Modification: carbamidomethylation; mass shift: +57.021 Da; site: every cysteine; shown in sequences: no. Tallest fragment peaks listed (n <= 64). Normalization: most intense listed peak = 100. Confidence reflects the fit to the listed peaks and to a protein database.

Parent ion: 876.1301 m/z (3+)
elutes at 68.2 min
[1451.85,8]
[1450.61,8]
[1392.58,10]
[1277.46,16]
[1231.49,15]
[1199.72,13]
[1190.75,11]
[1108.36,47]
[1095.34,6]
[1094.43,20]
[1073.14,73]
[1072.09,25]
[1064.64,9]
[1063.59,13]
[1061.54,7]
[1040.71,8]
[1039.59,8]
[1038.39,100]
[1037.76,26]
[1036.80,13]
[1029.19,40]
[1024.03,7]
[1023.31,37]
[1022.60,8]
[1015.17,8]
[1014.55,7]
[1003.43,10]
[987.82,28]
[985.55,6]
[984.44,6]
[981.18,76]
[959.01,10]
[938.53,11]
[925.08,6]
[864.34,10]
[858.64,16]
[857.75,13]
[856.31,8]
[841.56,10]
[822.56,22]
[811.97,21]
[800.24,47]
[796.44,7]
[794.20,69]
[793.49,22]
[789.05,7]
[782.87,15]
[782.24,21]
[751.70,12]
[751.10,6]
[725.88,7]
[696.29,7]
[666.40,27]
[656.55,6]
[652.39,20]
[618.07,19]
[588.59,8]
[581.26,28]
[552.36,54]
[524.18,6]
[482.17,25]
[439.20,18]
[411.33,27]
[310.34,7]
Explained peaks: 310.34 = y2 +YK, 411.33 = y3 +T, 482.17 = y4 +A, 581.26 = y5 +V, 652.39 = y6 +A, 822.56 = y8 +AV, 1036.80 = y10 +DV, 618.07 = y12^2 +PT, 1450.61 = y14 +TD, 725.88 = y14^2, 782.24 = y15^2 +L, 981.18 = y18^2 +PNW, 1038.39 = y19^2 +N, 1094.43 = y20^2 +I, 1199.72 = y22^2 +PL, 439.20 = b4, 552.36 = b5 +I, 666.40 = b6 +N, 1063.59 = b9 +PNW, 1277.46 = b11 +LT, 1392.58 = b12 +D, 938.53 = b17^2, 1023.31 = b19^2 +VA, 1073.14 = b20^2 +V, 1108.36 = b21^2 +A, 1029.19 = y19-H2O^2, 1190.75 = y22-H2O^2, 1014.55 = b19-H2O^2, 1064.64 = b9+i
Match: DLPLINPNWLTDPTDVAVAVATYK (confidence 99%)
Calculated monoisotopic mass: 2625.3690 Da
Backbone bonds with an ion: 16 of 23
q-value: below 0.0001
Order not fixed by the main ion series: D1-L2, P3-L4, P7-W9, P13-T14, D15-V16, Y23-K24

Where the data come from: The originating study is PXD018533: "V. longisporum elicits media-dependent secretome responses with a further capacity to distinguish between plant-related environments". The sample was taken from Verticillium longisporum. Conditions of this sample: strain: Vl43; material: culture supernatant (exoproteome); medium: simulated xylem medium; time: 4 days in test medium after 4 days pre-culture. Enzyme: trypsin. The fragmentation method was CID, and the measurements were made on LTQ Orbitrap Velos. Low-resolution MS/MS; allow 0.5 m/z on fragment masses.